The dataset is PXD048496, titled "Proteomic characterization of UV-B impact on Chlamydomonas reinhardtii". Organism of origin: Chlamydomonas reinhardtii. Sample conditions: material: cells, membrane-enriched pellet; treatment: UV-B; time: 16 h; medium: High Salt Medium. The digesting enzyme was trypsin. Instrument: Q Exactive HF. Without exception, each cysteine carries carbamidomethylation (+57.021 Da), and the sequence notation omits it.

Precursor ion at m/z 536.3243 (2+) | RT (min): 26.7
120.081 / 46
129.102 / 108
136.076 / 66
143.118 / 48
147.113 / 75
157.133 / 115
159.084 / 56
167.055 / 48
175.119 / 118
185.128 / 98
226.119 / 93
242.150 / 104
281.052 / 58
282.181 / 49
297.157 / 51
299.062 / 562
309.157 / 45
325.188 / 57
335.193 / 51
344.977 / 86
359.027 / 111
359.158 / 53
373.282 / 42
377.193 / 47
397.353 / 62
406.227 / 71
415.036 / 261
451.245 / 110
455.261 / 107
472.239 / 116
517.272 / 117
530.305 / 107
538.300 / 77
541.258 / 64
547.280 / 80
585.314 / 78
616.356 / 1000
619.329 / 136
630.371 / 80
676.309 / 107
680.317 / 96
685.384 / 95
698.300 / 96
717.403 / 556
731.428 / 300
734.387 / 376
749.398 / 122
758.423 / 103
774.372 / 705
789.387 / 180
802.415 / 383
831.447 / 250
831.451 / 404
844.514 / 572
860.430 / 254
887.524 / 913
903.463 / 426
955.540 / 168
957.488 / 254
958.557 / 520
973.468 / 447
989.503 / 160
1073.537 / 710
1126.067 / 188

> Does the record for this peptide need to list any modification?
No, none.

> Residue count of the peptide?
It has 11 residues.

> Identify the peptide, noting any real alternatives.
LAGLTPLASTK
Assignment confidence: 99%

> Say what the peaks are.
147.11: y1
335.19: y3
406.23: y4
717.40: y7
887.52: y9
958.56: y10
185.13: b2
242.15: b3
129.10: y1-H2O
157.13: a2
282.18: internal PLA